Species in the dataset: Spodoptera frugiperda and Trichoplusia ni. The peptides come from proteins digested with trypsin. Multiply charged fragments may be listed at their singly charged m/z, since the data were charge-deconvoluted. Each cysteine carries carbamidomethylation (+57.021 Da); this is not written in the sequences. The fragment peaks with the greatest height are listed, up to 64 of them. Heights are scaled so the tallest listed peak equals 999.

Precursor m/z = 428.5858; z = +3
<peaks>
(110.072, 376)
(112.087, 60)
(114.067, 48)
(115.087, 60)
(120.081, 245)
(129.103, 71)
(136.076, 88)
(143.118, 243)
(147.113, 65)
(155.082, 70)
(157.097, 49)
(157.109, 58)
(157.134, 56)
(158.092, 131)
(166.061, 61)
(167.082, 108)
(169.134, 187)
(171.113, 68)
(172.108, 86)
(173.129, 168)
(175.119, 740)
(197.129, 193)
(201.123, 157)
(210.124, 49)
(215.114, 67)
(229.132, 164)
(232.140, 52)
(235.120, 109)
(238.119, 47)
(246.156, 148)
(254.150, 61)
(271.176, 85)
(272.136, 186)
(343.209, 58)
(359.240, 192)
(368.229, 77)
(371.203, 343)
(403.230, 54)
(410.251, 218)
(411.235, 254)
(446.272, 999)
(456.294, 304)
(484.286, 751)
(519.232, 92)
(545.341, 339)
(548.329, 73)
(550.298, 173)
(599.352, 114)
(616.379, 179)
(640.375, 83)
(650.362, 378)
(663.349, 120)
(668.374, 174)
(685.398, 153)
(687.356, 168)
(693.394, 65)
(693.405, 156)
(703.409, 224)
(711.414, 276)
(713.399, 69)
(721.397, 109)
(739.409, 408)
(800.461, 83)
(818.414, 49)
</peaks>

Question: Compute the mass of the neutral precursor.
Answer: A neutral mass of 1282.736 Da follows from (m/z − 1.00728) × 3.

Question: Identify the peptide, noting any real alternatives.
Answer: RDVLPSAVSIAR
Match confidence: 99%

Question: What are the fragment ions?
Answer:
112.087,imm(R-NH3)
143.118,int AV-CO
157.109,y1-H2O+
158.092,y1-NH3+
171.113,int AV
173.129,int SI-CO
175.119,y1+
201.123,int SI
229.132,y2-NH3+
246.156,y2+
272.136,b2+
343.209,a3+
359.240,y3+
371.203,b3+
446.272,y4+
456.294,a4+
484.286,b4+
545.341,y5+
599.352,y6-NH3+
616.379,y6+
640.375,a6+
650.362,b6-H2O+
668.374,b6+
685.398,y7-H2O+
703.409,y7+
711.414,a7+
721.397,b7-H2O+
739.409,b7+
800.461,y8+

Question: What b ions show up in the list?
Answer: b2, b3, b4, b6 and b7.

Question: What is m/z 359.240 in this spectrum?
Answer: The identity of the m/z 359.240 peak is y3+: the last 3 residues (IAR), charge 1+.

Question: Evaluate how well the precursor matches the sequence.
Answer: Theoretical m/z = 428.5859, thus error = -0.1 ppm.

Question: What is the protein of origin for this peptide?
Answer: Probable aminopeptidase NPEPL1 isoform X1 (LOC118277556, A0A9R0DR62, Spodoptera frugiperda), residues 143 to 154 (shared; other genes: 1).